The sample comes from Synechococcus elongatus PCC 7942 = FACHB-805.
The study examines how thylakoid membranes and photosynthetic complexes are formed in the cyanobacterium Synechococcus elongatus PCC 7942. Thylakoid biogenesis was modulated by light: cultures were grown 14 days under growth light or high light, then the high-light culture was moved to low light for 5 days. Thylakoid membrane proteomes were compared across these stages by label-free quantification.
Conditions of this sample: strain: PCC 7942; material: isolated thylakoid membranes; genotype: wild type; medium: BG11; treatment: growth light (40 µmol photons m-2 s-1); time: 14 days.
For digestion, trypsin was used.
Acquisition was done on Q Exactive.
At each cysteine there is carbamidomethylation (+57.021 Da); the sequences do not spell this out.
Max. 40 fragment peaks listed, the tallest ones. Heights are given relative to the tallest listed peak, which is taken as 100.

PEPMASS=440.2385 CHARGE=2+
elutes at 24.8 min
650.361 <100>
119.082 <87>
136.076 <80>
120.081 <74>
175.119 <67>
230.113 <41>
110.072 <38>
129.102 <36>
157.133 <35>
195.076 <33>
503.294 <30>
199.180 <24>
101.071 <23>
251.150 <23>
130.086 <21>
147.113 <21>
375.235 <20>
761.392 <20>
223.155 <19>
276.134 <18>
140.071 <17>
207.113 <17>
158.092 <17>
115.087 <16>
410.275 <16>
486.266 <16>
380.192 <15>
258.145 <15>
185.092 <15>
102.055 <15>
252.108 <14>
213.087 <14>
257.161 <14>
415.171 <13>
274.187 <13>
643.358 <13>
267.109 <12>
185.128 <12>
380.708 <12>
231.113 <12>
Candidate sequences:
- TQFQTVR [very high]
Precursor error: +1.6 ppm
Intensity explained: 42%
Bond coverage: 5 of 6
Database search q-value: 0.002
Measured neutral mass: 878.462 Da
Cleavage: one end was not made by the enzyme
Order not shown by the fragments: T1-Q2
Matched peaks: 101.071 (Q immonium); 120.081 (F immonium); 158.092 (y1-NH3); 175.119 (y1); 213.087 (b2-NH3); 230.113 (b2); 257.161 (y2-NH3); 274.187 (y2); 375.235 (y3); 380.708 (y6-H2O(2+)); 486.266 (y4-NH3); 503.294 (y4); 650.361 (y5); 761.392 (y6-NH3)